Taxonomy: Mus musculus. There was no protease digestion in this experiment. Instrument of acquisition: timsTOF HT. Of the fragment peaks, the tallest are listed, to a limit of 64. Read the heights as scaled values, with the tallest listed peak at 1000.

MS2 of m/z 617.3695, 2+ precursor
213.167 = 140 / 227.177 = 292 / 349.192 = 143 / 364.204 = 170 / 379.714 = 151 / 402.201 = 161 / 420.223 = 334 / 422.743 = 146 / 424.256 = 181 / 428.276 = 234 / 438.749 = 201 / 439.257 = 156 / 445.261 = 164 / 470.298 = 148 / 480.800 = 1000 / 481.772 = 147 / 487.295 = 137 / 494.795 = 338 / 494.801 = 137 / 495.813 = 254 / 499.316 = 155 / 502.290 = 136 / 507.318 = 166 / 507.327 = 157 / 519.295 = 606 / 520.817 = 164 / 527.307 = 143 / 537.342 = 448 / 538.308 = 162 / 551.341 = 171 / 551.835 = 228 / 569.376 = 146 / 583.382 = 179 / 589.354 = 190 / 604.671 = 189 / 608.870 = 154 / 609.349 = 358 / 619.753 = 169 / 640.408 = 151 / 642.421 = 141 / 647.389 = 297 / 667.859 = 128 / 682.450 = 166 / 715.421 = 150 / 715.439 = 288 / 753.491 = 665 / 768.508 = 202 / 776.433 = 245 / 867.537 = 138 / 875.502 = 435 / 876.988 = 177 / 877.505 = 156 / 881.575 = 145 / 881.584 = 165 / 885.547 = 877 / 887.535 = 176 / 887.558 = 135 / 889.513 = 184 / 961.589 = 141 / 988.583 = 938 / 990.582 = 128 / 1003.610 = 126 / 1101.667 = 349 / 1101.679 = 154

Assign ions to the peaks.
715.44,y6
885.55,y8 +AV
507.32,y9++ +K
349.19,b3 +GYK
420.22,b4 +A
519.30,b5 +V
647.39,b6 +K
776.43,b7 +E
875.50,b8 +V
988.58,b9 +L
494.80,b9++
1101.67,b10 +L
551.34,b10++
867.54,y8-H2O
379.71,b7-H2O++
470.30,KEVL internal

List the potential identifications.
{"GYKAVKEVLLN": "99%"}

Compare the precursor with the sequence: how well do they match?
Calc. m/z 617.3637, error +9.4 ppm.

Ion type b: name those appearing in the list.
b3, b4, b5, b6, b7, b8, b9 and b10.

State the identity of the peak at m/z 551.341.
m/z 551.341 is due to b10++, that is, the first 10 residues (GYKAVKEVLL), charge 2+.

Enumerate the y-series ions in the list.
y6, y8 and y9.